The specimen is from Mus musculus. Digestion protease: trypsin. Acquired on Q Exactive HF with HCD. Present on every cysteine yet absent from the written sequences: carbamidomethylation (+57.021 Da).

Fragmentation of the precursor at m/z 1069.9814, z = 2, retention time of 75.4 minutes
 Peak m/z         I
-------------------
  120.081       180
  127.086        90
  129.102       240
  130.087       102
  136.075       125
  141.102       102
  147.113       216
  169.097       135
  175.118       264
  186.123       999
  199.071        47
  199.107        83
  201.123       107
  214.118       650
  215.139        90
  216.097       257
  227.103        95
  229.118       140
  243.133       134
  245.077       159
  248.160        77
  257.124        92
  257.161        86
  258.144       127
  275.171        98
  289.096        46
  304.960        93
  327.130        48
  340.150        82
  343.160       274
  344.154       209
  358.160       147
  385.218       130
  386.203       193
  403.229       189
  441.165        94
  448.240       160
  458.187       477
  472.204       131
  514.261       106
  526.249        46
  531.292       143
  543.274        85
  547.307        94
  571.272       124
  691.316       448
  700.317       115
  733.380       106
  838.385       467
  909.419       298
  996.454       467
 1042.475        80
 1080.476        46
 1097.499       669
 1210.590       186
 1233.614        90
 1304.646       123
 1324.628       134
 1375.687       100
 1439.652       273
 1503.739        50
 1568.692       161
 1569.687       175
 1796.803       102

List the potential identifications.
NVEDLEDNLTSAFCQQQK (very strong)

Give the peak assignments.
imm. F (120.081) | y1-H2O (129.102) | y1-NH3 (130.087) | y1 (147.113) | a2 (186.123) | internal-VE-CO (201.123) | b2 (214.118) | internal-LT (215.139) | internal-VE (229.118) | internal-LE (243.133) | internal-ED (245.077) | internal-QQ (257.124) | y2-H2O (257.161) | y2-NH3 (258.144) | y2 (275.171) | internal-CQ (289.096) | internal-EDL-H2O (340.150) | b3 (343.160) | internal-EDL (358.160) | y3-H2O (385.218) | y3-NH3 (386.203) | y3 (403.229) | b4-NH3 (441.165) | b4 (458.187) | internal-LEDN (472.204) | y4-NH3 (514.261) | y4 (531.292) | a5 (543.274) | b5 (571.272) | y5 (691.316) | b6 (700.317) | y6 (838.385) | y7 (909.419) | y8 (996.454) | b9 (1042.475) | y9-NH3 (1080.476) | y9 (1097.499) | y10 (1210.590) | y11 (1324.628) | y12 (1439.652) | y13 (1568.692) | y13 13C (1569.687) | y15 (1796.803)

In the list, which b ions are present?
b2, b3, b4, b5, b6 and b9.

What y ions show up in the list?
y1, y2, y3, y4, y5, y6, y7, y8, y9, y10, y11, y12, y13 and y15.